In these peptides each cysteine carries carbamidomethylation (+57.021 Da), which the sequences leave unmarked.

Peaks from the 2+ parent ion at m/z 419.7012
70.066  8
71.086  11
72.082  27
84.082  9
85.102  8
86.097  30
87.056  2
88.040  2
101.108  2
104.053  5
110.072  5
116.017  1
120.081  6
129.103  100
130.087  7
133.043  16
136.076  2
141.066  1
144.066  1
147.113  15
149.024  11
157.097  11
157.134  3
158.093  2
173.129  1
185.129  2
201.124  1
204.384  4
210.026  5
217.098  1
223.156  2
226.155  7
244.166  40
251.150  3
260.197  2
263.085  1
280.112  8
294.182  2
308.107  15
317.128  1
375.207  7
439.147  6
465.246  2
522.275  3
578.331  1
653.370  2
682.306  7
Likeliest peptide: GVCFMPK
Estimated probability: 0.99
Molecular formula: C37H59N9O9S2; Mass error: +0.2 ppm; Intensity explained: 73%; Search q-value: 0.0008; Precursor neutral mass: 837.388 Da
Peak identities: 70.066 immonium P, 72.082 immonium V, 84.082 immonium K-NH3, 101.108 immonium K, 104.053 immonium M, 120.081 immonium F, 129.103 a2, 130.087 y1-NH3, 133.043 immonium C(cam), 147.113 y1, 157.097 b2, 226.155 y2-H2O, 244.166 y2, 280.112 internal CF-CO, 308.107 internal CF, 317.128 b3, 375.207 y3, 439.147 internal CFM, 522.275 y4, 682.306 y5

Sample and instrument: The protease here was trypsin. Instrument = Q Exactive.